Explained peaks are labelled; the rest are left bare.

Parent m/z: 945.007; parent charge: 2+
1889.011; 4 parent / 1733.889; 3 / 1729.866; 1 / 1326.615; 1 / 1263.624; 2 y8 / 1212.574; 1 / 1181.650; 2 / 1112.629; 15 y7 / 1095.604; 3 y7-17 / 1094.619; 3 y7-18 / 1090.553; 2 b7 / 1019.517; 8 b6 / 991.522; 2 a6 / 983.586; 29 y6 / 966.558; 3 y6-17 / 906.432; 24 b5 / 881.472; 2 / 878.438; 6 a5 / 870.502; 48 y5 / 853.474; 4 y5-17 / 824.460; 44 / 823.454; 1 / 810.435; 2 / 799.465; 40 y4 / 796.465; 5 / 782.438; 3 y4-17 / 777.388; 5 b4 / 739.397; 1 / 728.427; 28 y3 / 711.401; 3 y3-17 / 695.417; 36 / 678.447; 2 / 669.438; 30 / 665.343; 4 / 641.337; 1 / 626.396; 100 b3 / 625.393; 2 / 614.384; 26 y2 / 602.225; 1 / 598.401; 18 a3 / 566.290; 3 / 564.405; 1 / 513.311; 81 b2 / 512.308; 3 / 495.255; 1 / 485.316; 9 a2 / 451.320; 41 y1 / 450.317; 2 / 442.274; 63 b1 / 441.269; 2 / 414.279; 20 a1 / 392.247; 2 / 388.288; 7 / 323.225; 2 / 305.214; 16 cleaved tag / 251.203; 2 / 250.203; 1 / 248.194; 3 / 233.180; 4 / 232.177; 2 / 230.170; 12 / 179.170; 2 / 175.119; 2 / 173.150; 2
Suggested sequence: (tmtpro)-HAIC(triox)EIAANYK(tmtpro) (prob. 90%)
Modifications: a TMTpro tag on the N-terminus, trioxidation on C4 and a TMTpro tag on K11
Calculated mass: 1888.0010 Da
Bond coverage: 10 of 10
Protein: Isoform 2 of Spectrin beta chain, erythrocytic (SPTB, P11277-2)

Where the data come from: The sample originates from Homo sapiens. The study seeks molecular signatures of myocardial recovery (reverse remodeling) after left ventricular assist device support in heart failure. Paired pre- and post-LVAD myocardial samples from responders and non-responders, plus non-failing control hearts, were profiled by RNA-seq and TMT proteomics and phosphoproteomics, with follow-up in rodent cardiomyocytes and engineered heart tissues. Protein cleavage by trypsin. The mass spectrometer used for acquisition was Q Exactive HF-X. Fragment peaks have been charge-reduced to 1+ wherever their charge could be determined.